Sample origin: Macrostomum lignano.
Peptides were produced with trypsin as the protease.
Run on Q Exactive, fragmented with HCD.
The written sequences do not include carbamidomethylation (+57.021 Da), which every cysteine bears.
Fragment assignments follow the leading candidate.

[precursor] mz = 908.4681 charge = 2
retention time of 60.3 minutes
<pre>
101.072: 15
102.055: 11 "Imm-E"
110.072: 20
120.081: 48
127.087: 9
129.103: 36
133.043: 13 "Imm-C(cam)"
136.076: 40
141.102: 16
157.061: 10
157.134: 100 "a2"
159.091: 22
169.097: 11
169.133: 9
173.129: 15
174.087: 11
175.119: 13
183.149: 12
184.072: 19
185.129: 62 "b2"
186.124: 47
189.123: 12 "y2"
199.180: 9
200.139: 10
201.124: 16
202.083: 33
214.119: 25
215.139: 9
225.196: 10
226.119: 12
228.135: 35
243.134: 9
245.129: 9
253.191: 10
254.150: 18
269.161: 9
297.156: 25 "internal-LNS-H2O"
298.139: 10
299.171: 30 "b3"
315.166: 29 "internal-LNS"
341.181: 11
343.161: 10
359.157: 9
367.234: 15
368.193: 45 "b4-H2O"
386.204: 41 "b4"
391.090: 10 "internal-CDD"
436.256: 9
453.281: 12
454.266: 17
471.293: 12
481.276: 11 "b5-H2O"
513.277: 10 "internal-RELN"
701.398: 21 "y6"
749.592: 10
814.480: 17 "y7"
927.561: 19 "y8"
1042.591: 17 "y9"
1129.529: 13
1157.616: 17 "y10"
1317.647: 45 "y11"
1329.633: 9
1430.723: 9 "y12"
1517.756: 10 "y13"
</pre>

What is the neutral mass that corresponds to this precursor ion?
1814.922 Da, found by subtracting 1.00728 from the m/z and multiplying the difference by 2.

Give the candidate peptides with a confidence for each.
ALNSLCDDLLRELNVA - 99%